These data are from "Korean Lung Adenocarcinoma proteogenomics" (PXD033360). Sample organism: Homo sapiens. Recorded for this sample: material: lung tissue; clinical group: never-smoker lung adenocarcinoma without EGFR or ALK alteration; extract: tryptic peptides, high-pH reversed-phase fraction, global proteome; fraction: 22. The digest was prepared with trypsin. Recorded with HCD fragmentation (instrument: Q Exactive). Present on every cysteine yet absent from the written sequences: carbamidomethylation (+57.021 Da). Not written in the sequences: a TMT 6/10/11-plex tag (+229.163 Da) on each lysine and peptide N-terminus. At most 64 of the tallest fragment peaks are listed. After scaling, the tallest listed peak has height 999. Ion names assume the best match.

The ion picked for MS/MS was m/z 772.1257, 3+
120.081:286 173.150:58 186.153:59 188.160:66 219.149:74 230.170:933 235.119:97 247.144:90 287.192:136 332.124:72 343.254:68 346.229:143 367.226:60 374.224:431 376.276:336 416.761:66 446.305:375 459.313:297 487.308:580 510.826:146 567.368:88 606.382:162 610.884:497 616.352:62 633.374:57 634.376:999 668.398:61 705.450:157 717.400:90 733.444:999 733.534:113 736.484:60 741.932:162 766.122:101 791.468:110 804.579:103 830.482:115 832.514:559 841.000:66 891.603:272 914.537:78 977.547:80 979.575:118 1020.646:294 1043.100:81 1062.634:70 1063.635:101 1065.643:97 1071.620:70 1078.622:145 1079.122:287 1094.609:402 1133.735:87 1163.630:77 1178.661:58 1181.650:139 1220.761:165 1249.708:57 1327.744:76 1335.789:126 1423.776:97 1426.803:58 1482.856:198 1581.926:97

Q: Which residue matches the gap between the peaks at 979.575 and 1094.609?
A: The difference is 115.034, which corresponds to aspartate (D), residue mass 115.027.

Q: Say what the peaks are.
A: 120.081: F immonium; 219.149: int. FV-CO; 230.170: tag ion; 247.144: int. FV; 287.192: b1; 346.229: a2; 374.224: b2; 376.276: y1; 446.305: y4 2+; 459.313: a3; 487.308: b3; 510.826: y5 2+; 567.368: y6 2+; 606.382: a4; 610.884: y7 2+; 634.376: b4; 668.398: y8 2+; 705.450: a5; 733.444: b5; 733.534: y2; 741.932: y9 2+; 766.122: parent-H2O 3+; 791.468: y10 2+; 804.579: y3; 832.514: b6; 841.000: y11 2+; 891.603: y4; 914.537: y12 2+; 979.575: b7; 1020.646: y5; 1094.609: b8; 1133.735: y6; 1163.630: b9-H2O; 1181.650: b9; 1220.761: y7; 1335.789: y8; 1423.776: b11; 1482.856: y9; 1581.926: y10

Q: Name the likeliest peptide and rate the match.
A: GSIFVVFDSIESAKK
Estimated confidence: firm
Close rivals: none

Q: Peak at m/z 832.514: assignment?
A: m/z 832.514 corresponds to b6, i.e. the first 6 residues (GSIFVV), charge 1+.

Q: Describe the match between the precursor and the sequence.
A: Taking 772.1257 as the calculated m/z, the error equals 0.0 ppm.